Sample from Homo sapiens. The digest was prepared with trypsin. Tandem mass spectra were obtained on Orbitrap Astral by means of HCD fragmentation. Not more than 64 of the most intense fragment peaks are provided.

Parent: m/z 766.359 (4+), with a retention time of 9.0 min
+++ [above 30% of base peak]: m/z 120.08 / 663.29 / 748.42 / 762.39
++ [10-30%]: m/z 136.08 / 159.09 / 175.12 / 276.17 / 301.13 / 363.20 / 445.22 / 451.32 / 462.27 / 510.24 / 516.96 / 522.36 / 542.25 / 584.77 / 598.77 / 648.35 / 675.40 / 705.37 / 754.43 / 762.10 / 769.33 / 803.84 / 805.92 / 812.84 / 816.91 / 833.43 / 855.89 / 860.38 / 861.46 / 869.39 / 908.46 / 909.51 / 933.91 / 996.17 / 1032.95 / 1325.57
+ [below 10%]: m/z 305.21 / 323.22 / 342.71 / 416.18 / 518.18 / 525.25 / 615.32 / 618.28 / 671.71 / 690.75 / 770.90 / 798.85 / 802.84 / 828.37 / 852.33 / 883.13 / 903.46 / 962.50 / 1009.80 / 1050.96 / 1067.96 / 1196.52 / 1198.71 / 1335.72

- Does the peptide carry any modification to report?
  Yes. On the peptide: a TMTpro tag on the N-terminus and carbamidomethylation on C5.

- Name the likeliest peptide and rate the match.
  [+304.2071]-ESGYC[+57.0215]TGHEPDSLEFSTVGGWVSTR, probability 99%

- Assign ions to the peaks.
  immonium F: 120.08
immonium Y: 136.08
immonium W: 159.09
y1: 175.12
y2: 276.17
int GGW: 301.13
intact tag: 305.21
y3: 363.20
y4: 462.27
int PDSLE: 542.25
b8²⁺: 598.77
y5: 648.35
b9²⁺: 663.29
y6: 705.37
prec-NH3⁴⁺: 762.10
y7: 762.39
b11²⁺: 769.33
b12-H2O²⁺: 803.84
b12²⁺: 812.84
b13-H2O²⁺: 860.38
y8: 861.46
b13²⁺: 869.39
b14²⁺: 933.91
y9: 962.50
b16²⁺: 1050.96
b8: 1196.52
b9: 1325.57

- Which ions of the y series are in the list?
  y1, y2, y3, y4, y5, y6, y7, y8 and y9.

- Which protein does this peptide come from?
  Alkyldihydroxyacetonephosphate synthase, peroxisomal (AGPS, O00116), residues 293 to 317.